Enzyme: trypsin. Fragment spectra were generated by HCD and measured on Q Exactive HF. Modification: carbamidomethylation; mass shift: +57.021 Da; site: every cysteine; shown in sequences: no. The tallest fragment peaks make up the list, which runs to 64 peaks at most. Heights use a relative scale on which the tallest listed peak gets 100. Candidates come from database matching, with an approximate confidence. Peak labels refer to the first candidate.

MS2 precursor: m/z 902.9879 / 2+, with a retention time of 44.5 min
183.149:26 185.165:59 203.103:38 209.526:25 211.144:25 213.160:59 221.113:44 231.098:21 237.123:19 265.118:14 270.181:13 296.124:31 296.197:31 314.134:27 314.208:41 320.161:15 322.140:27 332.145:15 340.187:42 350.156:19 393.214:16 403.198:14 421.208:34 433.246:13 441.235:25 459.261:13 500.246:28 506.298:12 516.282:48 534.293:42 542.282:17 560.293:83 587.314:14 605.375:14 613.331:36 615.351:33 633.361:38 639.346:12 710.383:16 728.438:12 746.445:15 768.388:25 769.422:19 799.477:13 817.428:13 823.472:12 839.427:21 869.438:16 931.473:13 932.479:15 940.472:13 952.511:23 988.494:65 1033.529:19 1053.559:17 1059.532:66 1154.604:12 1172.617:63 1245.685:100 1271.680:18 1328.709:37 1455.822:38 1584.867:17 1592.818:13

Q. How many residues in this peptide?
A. Its length is 17 residues.

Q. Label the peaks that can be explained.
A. internal PI-CO 183.149, a_2 185.165, y_2-H2O 203.103, internal PI 211.144, b_2 213.160, y_2 221.113, internal ET 231.098, internal TY-CO 237.123, internal TY 265.118, internal GVL 270.181, b_3-H2O 296.197, b_3 314.208, internal YGV 320.161, internal TYG 322.140, y_3-H2O 332.145, internal EPI 340.187, y_3 350.156, internal VTYG 421.208, internal YGVL 433.246, internal PIET 441.235, b_4-H2O 459.261, a_5 506.298, b_5-H2O 516.282, b_5 534.293, y_5-H2O 542.282, y_5 560.293, b_6-H2O 615.351, b_6 633.361, b_7-H2O 728.438, b_7 746.445, b_8-H2O 799.477, y_7 817.428, y_8 931.473, y_8 iso1 932.479, y_9 988.494, y_10 1059.532, y_11-H2O 1154.604, y_11 1172.617, b_12 1245.685, y_12 1271.680, y_13 1328.709, b_14 1455.822, b_15 1584.867, y_15 1592.818

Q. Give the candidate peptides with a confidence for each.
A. LVTYGVLAGNKEPIETT (confidence 99%)